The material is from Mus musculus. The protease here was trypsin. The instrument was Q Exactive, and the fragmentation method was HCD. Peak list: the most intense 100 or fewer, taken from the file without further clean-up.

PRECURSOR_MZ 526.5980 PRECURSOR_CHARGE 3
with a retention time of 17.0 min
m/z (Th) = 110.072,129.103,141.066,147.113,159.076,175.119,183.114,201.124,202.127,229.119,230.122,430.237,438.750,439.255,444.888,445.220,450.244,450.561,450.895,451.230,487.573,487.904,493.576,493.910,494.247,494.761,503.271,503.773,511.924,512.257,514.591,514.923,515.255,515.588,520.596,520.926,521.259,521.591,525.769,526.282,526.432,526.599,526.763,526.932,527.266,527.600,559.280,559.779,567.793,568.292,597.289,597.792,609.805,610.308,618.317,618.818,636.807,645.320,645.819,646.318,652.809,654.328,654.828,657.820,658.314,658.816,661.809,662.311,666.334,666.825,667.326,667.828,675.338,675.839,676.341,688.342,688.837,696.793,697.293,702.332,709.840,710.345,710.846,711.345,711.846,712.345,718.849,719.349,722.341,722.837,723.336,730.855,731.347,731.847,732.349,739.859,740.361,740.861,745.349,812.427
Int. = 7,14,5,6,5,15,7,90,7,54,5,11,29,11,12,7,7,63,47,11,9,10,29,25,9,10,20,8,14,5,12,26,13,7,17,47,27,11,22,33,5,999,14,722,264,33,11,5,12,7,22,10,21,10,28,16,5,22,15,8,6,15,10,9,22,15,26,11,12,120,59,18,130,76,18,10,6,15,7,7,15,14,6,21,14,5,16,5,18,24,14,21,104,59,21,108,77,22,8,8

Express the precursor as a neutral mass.
Mass (neutral) 1576.772 Da, computed as (m/z − 1.00728) × 3.

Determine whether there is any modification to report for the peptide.
None to report.

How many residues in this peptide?
Length: 12 residues.

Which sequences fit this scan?
1. VENTEENRRQFR	high, 99%

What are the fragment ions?
175.12,y1
450.24,y3
438.75,y6(2+)
503.27,y7(2+)
567.79,y8(2+)
618.32,y9(2+)
675.34,y10(2+)
450.56,y10(3+)
739.86,y11(2+)
493.58,y11(3+)
229.12,b2
702.33,b11(2+)
430.24,y6-17(2+)
494.76,y7-17(2+)
559.28,y8-17(2+)
609.81,y9-17(2+)
666.33,y10-18(2+)
666.83,y10-17(2+)
730.86,y11-18(2+)
731.35,y11-17(2+)
201.12,a2
520.60,prec-18(3+)
520.93,prec-17(3+)
526.60,prec(3+)
202.13,a2 iso1
230.12,b2 iso1
439.26,y6(2+) iso1
450.90,y10(3+) iso1
451.23,y10(3+) iso2
493.91,y11(3+) iso1
494.25,y11(3+) iso2
503.77,y7(2+) iso1
521.26,prec-17(3+) iso1
521.59,prec-17(3+) iso2
526.93,prec(3+) iso1
527.27,prec(3+) iso2
527.60,prec(3+) iso3
559.78,y8-17(2+) iso1
568.29,y8(2+) iso1
610.31,y9-17(2+) iso1
618.82,y9(2+) iso1
667.33,y10-17(2+) iso1
667.83,y10-17(2+) iso2
675.84,y10(2+) iso1
676.34,y10(2+) iso2
731.85,y11-17(2+) iso1
732.35,y11-17(2+) iso2
740.36,y11(2+) iso1
740.86,y11(2+) iso2